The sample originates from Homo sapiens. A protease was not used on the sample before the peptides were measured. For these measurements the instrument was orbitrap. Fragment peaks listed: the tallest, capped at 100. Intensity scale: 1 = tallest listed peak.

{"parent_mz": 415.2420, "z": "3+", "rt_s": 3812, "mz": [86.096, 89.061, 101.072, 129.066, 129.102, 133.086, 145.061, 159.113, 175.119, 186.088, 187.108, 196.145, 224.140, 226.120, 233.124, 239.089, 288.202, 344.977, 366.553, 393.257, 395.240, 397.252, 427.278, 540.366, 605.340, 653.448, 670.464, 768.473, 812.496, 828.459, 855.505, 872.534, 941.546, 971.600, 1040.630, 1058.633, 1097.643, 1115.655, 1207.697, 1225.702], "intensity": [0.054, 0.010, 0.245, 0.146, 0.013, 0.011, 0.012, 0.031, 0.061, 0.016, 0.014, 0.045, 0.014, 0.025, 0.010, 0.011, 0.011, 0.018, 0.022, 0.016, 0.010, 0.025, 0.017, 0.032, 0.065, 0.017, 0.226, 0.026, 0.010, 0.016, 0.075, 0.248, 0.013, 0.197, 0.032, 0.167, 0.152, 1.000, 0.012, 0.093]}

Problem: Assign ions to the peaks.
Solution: 86.096: immonium L/I | 101.072: a2 | 129.066: b2 | 145.061: internal-GS | 159.113: internal-SV-CO | 175.119: y1 | 186.088: b3 | 187.108: internal-SV | 288.202: y2 | 393.257: y6++ | 427.278: y3-NH3 | 540.366: y4-NH3 | 653.448: y5-NH3 | 670.464: y5 | 768.473: y6-NH3 | 855.505: y7-NH3 | 872.534: y7 | 971.600: y8 | 1040.630: y9-H2O | 1058.633: y9 | 1097.643: y10-H2O | 1115.655: y10

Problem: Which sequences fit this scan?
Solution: GAGSVSDIIRLR (confidence 99%)